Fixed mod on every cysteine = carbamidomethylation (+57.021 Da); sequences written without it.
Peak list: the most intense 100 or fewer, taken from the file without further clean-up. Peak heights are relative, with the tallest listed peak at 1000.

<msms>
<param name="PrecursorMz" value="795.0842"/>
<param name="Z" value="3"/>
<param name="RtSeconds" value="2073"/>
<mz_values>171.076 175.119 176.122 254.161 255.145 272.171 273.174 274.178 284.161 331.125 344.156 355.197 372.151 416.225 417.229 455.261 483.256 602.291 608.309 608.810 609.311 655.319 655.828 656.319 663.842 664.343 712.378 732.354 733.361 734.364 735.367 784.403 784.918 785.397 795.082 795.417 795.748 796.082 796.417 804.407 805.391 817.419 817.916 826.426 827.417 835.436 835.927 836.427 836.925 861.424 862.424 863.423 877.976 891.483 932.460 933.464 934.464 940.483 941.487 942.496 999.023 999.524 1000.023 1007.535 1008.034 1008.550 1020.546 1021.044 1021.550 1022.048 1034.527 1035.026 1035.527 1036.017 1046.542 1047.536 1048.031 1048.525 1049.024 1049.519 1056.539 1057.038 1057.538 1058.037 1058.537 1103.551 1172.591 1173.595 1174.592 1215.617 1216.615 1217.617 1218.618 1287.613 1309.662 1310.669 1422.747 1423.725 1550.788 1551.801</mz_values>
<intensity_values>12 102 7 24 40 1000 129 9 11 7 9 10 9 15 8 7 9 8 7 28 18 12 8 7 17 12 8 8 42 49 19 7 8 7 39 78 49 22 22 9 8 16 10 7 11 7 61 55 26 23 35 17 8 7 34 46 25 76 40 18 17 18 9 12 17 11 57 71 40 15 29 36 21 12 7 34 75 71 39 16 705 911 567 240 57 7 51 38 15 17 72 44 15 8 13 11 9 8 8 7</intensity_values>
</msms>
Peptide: LGVGDRNIDRTELQTITNDPR
Certainty: probable
Lower-ranked matches: n/a
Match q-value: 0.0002
Residues whose order the peaks leave open: L1-N7, I8-D9, R10-E12, L13-I16, T17-N18
Peak annotations: 175.119: y1; 176.122: y1 iso1; 254.161: y2-H2O; 255.145: y2-NH3; 272.171: y2; 273.174: y2 iso1; 274.178: y2 iso2; 331.125: int TND; 602.291: y5; 663.842: b12++; 664.343: b12++ iso1; 712.378: b7; 795.082: precursor+++; 795.417: precursor+++ iso1; 795.748: precursor+++ iso2; 796.082: precursor+++ iso3; 826.426: b15-NH3++; 891.483: b16++; 940.483: b9; 941.487: b9 iso1; 942.496: b9 iso2; 999.023: b18++; 999.524: b18++ iso1; 1000.023: b18++ iso2; 1047.536: b19-H2O++; 1048.031: b19-NH3++; 1048.525: b19-NH3++ iso1; 1049.024: b19-NH3++ iso2; 1049.519: b19-NH3++ iso3; 1056.539: b19++; 1057.038: b19++ iso1; 1057.538: b19++ iso2; 1058.037: b19++ iso3; 1550.788: b14-NH3; 1551.801: b14-NH3 iso1

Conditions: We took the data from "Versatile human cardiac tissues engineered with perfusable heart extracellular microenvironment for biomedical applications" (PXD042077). Sample origin: Sus scrofa domesticus. Recorded for this sample: material: decellularized heart extracellular matrix hydrogel. The digestion used trypsin. Acquired on Q Exactive HF with HCD.